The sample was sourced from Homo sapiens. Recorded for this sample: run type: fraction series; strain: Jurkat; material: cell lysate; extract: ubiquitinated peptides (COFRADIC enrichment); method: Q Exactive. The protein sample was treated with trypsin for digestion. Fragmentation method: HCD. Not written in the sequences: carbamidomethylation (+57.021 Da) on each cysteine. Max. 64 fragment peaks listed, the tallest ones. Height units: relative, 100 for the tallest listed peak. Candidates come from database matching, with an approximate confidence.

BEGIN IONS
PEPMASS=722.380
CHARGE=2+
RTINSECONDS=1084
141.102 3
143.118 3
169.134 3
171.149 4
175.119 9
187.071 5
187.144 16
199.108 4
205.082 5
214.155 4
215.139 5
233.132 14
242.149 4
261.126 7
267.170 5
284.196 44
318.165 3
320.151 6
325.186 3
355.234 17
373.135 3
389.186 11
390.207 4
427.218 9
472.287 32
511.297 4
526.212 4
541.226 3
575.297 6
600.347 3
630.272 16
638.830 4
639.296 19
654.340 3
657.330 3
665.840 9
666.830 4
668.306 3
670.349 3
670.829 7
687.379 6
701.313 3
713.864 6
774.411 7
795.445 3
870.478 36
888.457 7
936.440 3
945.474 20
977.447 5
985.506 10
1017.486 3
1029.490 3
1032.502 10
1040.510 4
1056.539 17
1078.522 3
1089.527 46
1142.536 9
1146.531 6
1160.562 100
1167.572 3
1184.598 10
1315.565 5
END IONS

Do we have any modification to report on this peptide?
Yes, acetylation on the N-terminus.

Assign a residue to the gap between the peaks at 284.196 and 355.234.
A residue mass of 71.037, that of alanine (A), matches the observed gap of 71.038.

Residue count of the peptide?
14 amino acid residues.

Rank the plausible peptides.
[Acetyl]-IKAGSGNSSQPSLR
Confidence in the match: 0.95

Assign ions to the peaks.
175.119 y1; 267.170 b2-NH3; 284.196 b2; 355.234 b3; 472.287 y4; 600.347 y5; 670.349 b7; 687.379 y6; 713.864 precursor-NH3++; 774.411 y7; 888.457 y8; 945.474 y9; 1032.502 y10; 1089.527 y11; 1160.562 y12

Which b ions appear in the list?
b2, b3 and b7.